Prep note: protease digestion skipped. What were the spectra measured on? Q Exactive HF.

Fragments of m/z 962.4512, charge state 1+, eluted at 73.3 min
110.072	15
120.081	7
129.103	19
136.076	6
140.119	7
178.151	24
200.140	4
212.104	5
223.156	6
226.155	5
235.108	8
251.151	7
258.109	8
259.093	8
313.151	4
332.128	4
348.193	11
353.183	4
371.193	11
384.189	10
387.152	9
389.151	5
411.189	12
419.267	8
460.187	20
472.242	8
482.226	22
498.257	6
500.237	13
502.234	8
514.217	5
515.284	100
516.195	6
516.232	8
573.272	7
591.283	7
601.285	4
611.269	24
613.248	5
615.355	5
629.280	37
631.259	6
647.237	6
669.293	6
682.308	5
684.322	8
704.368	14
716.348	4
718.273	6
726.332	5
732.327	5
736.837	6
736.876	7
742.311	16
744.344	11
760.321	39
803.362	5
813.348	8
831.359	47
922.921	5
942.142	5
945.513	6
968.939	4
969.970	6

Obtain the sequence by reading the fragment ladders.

Precursor m/z = 962.4512, charge = 1+, neutral mass = 961.444 Da.

With a proton (1.007) as the starting point, the b ladder from the N-terminus reads:
b2 259.093: +258.086 = tentatively E + E
b(n) 500.237: +241.144 = a gap, perhaps L/I + Q
b(n) 629.280: +129.043 = E
b(n) 760.321: +131.041 = M
b(n) 831.359: +71.038 = A
From the final b ion to the whole peptide (MH+ minus water): 113.08 = L/I

Reading, N- to C-terminus: [258.086 Da][241.144 Da]EMAL (unresolved stretches are given as masses). I and L are not distinguished.

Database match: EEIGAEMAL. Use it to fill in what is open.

The gap of 258.086 is EE, calculated 258.085.
The gap of 241.144 is IGA, calculated 241.143.
Total: 961.443 Da calculated, 961.444 Da from the precursor.

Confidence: 99%
Ions assigned: 831.359 -> b8, 760.321 -> b7, 629.280 -> b6, 611.269 -> b6-H2O, 482.226 -> b5-H2O, 742.311 -> b7-H2O, 704.368 -> y7, 500.237 -> b5, 411.189 -> b4-H2O, 371.193 -> int EIGA, 259.093 -> b2, 258.109 -> int GAE, 813.348 -> b8-H2O, 472.242 -> a5, 573.272 -> y6-H2O, 591.283 -> y6, 389.151 -> int GAEM, 732.327 -> a7, 803.362 -> a8, 601.285 -> a6, 332.128 -> int AEM